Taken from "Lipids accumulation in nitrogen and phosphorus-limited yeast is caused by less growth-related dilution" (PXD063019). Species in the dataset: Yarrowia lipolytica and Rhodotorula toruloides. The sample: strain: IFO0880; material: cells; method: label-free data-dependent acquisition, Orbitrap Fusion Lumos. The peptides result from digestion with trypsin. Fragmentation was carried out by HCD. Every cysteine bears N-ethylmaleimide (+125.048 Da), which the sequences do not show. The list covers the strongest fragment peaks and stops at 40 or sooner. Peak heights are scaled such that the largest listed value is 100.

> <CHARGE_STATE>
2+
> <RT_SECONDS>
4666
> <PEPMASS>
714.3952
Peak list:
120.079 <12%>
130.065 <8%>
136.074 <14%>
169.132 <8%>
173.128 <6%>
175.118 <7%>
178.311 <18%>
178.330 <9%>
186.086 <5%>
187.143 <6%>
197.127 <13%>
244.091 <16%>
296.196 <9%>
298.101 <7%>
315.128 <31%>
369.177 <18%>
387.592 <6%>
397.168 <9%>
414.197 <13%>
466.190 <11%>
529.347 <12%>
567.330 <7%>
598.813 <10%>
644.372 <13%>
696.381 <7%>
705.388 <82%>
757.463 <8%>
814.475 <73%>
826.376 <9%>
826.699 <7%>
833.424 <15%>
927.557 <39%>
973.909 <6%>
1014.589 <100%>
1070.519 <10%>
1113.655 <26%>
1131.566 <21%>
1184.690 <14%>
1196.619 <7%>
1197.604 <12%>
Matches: {"QDAVSLGLDLAAVR": "99%"}
PTMs: none
Elemental formula: C61H106N18O21
Calculated mass: 1426.7780 Da
Matched intensity: 64%
Order not fixed by the main ion series: Q1-D2, L10-V13
Fragment ions:
| m/z | ion |
|---|---|
| 175.12 | y1 |
| 244.09 | b2 |
| 298.10 | b3-NH3 |
| 315.13 | b3 |
| 397.17 | b4-NH3 |
| 414.20 | b4 |
| 529.35 | y5 |
| 644.37 | y6 |
| 705.39 | parent-H2O²⁺ |
| 757.46 | y7 |
| 814.48 | y8 |
| 927.56 | y9 |
| 1014.59 | y10 |
| 1113.66 | y11 |
| 1184.69 | y12 |